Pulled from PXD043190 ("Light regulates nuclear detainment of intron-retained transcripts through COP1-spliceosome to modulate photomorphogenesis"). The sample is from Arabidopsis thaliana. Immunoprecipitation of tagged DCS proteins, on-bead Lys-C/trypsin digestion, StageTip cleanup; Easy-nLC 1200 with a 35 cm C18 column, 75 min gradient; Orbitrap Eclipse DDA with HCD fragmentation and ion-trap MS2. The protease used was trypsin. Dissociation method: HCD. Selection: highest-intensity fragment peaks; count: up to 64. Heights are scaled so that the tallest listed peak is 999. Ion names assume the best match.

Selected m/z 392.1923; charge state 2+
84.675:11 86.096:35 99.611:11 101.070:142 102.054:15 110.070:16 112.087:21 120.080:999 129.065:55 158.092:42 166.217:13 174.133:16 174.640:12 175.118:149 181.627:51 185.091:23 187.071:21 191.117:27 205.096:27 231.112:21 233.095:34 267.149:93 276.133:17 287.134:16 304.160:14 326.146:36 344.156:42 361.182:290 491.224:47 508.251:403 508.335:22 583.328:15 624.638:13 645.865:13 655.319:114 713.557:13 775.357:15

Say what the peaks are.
{"175.118": "y1", "304.160": "y2", "361.182": "y3", "508.251": "y4", "655.319": "y5", "129.065": "b2", "276.133": "b3", "158.092": "y1-NH3", "287.134": "y2-NH3", "344.156": "y3-NH3", "491.224": "y4-NH3", "101.070": "a2", "187.071": "int(GE)", "205.096": "int(FG)", "102.054": "imm E", "112.087": "imm R-NH3", "120.080": "imm F"}

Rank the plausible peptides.
* GAFFGER [99%]

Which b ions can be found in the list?
b2 and b3.

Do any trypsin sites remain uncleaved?
Count: 0.

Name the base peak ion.
The ion at m/z 120.080 is imm F, corresponding to the immonium ion of phenylalanine.

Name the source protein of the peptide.
Cytochrome b-c1 complex subunit 9, mitochondrial (QCR9, Q9LXJ2), residues 34 to 40 (shared; other genes: 2).